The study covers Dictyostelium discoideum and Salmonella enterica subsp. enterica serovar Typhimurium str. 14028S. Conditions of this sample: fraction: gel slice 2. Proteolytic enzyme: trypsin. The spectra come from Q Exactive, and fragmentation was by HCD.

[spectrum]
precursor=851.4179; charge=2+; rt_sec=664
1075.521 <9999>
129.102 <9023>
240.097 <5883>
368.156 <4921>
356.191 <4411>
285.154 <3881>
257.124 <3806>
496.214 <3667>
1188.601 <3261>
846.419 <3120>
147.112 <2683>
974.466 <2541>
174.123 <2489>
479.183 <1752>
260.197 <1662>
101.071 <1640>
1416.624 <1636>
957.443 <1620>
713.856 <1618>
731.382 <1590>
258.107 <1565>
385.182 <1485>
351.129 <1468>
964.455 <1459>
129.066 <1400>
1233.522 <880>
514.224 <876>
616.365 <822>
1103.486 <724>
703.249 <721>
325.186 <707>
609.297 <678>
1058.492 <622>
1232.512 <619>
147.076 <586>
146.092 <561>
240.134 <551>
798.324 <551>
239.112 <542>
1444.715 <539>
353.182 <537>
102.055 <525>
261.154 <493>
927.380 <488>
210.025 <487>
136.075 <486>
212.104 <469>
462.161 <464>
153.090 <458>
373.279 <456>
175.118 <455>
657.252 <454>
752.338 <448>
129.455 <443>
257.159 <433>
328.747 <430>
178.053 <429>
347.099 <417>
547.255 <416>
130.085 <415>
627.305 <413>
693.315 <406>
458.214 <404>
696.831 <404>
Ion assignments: 147.112 y1+ +K | 260.197 y2+ +L | 373.279 y3+ +I | 616.365 y5+ +NE | 731.382 y6+ +D | 846.419 y7+ +D | 974.466 y8+ +Q | 1075.521 y9+ +T | 1188.601 y10+ +I | 1444.715 y12+ +QQ | 258.107 b2+ +EQ | 514.224 b4+ +QQ | 627.305 b5+ +I | 129.102 y1-H2O+ | 130.085 y1-NH3+ | 957.443 y8-NH3+ | 1058.492 y9-NH3+ | 713.856 y12-H2O++ | 240.097 b2-H2O+ | 368.156 b3-H2O+ | 496.214 b4-H2O+ | 609.297 b5-H2O+ | 102.055 a1+ | 257.124 int QQ | 385.182 int QQQ | 101.071 immonium Q
Sequence: EQQQITQDDNEILK
Confidence: near certain, 99%
Monoisotopic mass: 1700.8217 Da; Backbone bonds with an ion: 10 of 13; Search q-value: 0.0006; Protein match: E3 ubiquitin-protein ligase listerin (rnf160, Q555H8); Residues: 1253-1266; Taxon: Dictyostelium discoideum; Observed mass: 1700.821 Da; Order taken from the database: E1-Q2, N10-E11